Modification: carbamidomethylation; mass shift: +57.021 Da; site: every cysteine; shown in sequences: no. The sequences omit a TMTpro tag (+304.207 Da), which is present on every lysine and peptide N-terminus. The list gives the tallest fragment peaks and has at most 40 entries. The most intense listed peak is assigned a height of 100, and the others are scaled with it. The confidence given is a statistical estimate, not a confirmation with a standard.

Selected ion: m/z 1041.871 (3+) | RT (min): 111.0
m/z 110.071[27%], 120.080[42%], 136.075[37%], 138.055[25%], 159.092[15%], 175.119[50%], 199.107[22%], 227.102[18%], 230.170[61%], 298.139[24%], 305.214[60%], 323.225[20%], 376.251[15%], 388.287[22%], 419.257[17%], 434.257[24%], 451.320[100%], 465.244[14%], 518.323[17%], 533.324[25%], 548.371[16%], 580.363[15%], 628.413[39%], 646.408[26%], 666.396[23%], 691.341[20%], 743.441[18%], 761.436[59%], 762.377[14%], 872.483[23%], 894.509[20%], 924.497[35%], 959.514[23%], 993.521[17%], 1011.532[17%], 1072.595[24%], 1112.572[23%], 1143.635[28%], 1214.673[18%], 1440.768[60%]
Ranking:
1. EVLDYSTPTTNGTPEAALSEDINLIR (0.99)
Mods: only the fixed ones
Chemical formula: C129[13C]7H220N32[15N]2O49
Calculated mass: 3122.5944 Da
Cleavages seen: 16 of 25
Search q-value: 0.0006
Protein match: Signal recognition particle receptor subunit alpha (Srpra, Q9DBG7)
Residues: 256-281
Species: Mus musculus
Precursor neutral mass: 3122.591 Da
Peaks accounted for: 136.075 [imm Y], 175.119 [y1], 199.107 [internal-TP], 227.102 [internal-PE], 298.139 [internal-PEA], 305.214 [cleaved tag], 434.257 [b1], 533.324 [b2], 628.413 [y5], 646.408 [b3], 743.441 [y6], 761.436 [b4], 872.483 [y7], 924.497 [b5], 959.514 [y8], 993.521 [b6-H2O], 1011.532 [b6], 1072.595 [y9], 1112.572 [b7], 1143.635 [y10], 1214.673 [y11], 1440.768 [y13]

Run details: The sample originates from Mus musculus. Digestion was done with trypsin. For these measurements the instrument was Orbitrap Fusion Lumos.